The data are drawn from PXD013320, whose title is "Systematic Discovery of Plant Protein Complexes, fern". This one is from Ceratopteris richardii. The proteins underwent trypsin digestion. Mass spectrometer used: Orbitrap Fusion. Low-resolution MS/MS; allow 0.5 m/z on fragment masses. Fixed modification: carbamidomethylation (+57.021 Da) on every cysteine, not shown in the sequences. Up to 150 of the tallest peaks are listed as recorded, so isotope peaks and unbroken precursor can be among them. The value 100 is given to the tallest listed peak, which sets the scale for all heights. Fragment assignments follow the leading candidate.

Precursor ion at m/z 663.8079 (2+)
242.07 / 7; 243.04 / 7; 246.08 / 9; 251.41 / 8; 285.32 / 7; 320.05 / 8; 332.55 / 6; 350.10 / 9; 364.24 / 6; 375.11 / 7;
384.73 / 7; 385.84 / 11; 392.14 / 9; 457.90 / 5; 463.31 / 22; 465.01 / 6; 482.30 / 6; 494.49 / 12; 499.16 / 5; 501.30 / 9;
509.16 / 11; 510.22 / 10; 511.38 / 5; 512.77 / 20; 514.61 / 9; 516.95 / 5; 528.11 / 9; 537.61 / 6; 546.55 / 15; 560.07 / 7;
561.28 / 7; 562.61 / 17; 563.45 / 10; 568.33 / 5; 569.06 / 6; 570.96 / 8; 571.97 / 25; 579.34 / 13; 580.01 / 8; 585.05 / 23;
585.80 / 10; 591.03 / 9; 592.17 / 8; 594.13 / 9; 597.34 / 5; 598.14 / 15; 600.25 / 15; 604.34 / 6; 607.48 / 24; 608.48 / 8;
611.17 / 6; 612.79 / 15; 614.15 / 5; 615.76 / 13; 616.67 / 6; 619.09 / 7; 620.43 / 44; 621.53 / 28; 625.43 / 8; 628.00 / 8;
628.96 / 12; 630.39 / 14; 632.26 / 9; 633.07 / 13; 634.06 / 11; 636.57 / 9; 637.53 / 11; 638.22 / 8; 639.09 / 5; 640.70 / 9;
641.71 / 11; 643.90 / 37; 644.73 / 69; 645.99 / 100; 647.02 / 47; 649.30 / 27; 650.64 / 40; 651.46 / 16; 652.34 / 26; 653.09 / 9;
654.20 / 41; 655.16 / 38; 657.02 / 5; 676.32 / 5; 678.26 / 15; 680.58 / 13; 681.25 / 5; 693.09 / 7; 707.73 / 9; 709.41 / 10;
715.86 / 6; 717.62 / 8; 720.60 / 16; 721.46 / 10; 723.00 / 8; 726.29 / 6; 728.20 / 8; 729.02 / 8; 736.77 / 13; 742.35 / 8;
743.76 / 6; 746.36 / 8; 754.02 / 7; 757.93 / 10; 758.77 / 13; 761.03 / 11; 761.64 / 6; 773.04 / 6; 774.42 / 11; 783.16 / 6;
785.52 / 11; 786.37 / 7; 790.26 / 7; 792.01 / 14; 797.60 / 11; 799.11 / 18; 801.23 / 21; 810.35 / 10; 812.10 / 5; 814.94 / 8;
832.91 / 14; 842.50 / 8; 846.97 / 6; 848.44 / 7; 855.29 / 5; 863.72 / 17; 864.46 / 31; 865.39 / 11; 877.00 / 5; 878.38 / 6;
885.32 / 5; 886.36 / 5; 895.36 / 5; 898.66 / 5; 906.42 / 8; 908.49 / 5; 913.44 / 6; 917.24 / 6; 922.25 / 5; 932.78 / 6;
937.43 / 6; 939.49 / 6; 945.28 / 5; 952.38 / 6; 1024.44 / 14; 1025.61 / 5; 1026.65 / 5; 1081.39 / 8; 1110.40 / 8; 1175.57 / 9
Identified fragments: 607.48 [y6], 678.26 [y7 +A], 864.46 [y8 +W], 392.14 [b3 +DYL], 649.30 [b5 +AW], 364.24 [a3], 463.31 [y4 or b4], 608.48 [y6 13C], 865.39 [y8 13C]
First choice: DYLAWASGNSSR (prob. 90%)
Formula: C57H83N17O20
Theoretical neutral mass: 1325.6000 Da
Matched intensity: 9%
Cleavages seen: 4 of 11
Observed mass: 1325.601 Da
Residues whose order the peaks leave open: D1-L3, S7-R12